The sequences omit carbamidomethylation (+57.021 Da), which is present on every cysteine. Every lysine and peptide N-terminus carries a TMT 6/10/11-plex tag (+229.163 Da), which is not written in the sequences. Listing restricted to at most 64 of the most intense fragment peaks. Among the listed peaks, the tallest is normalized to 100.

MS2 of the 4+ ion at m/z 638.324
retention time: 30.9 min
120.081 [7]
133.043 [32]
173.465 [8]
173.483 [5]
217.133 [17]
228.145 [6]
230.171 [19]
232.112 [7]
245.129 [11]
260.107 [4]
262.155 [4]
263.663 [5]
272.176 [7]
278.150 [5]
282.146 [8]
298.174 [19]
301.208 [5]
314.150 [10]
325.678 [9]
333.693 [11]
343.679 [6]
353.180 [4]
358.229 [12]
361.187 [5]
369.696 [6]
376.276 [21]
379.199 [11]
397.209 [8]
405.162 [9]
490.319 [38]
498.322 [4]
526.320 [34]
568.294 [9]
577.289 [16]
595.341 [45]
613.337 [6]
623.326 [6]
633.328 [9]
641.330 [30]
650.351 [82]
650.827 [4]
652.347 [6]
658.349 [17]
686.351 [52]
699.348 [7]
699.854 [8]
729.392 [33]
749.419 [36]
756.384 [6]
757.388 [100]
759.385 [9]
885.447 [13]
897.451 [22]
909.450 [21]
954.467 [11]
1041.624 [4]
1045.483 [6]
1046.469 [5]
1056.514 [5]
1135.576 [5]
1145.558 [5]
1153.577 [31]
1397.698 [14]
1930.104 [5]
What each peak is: 120.081 = immonium F, 133.043 = immonium C(cam), 217.133 = int(PF-CO), 230.171 = whole tag, 232.112 = int(CV-CO), 245.129 = int(PF), 260.107 = int(CV), 301.208 = b1, 325.678 = y3++, 358.229 = b2, 376.276 = y1, 397.209 = int(PPTT), 405.162 = int(PFC), 490.319 = y2, 498.322 = a4, 526.320 = b4, 577.289 = y7++, 633.328 = y3-NH3, 641.330 = int(PPTTPF), 650.351 = y3, 650.827 = y8++, 686.351 = b5, 699.348 = y9++, 699.854 = y9++ isotope, 729.392 = a6, 749.419 = y4, 757.388 = b6, 897.451 = y13++, 909.450 = y5, 1056.514 = y6, 1135.576 = b10-H2O, 1397.698 = b12
Potential peptides:
1. AGPACAPPTTPFPFCVCNK (0.99)
Share of listed intensity explained: 69%
Bonds covered: 14 of 18
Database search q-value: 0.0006
Observed mass: 2549.267 Da
Order not fixed by the main ion series: P3-A4, P7-T10

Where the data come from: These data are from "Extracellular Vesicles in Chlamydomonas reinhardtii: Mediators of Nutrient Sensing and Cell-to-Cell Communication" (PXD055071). Species of origin: Chlamydomonas reinhardtii. Experimental condition: material: extracellular vesicles from culture medium. Proteolytic enzyme: trypsin. Setup: Orbitrap Fusion, HCD.